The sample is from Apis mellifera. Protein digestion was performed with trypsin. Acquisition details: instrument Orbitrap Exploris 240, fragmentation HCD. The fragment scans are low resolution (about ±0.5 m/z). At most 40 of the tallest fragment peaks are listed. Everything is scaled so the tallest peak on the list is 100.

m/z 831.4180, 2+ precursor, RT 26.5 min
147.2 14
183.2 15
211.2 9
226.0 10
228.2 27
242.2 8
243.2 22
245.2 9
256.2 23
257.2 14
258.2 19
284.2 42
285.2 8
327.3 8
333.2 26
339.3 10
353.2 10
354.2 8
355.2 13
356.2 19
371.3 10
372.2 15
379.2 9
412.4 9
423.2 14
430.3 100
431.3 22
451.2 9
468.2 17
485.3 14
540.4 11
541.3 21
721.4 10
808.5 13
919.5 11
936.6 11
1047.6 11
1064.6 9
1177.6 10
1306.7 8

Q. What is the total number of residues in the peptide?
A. Number of residues: 13.

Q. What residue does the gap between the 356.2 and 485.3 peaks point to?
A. The peaks are 129.1 apart, matching glutamate (E) with residue mass 129.0.

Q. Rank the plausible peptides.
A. LNQELQQSYQPWK
Conf.: near certain, 99%

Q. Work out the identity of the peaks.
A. 147.2 [y1], 333.2 [y2], 430.3 [y3], 721.4 [y5], 808.5 [y6], 936.6 [y7], 1064.6 [y8], 1177.6 [y9], 1306.7 [y10], 228.2 [b2], 356.2 [b3], 485.3 [b4], 412.4 [y3-H2O], 540.4 [y4-H2O], 541.3 [y4-NH3], 919.5 [y7-NH3], 1047.6 [y8-NH3], 211.2 [b2-NH3], 339.3 [b3-NH3], 468.2 [b4-NH3], 431.3 [y3 13C]

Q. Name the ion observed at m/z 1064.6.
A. m/z 1064.6 is labelled y8, which refers to the last 8 residues (QQSYQPWK), charge 1+.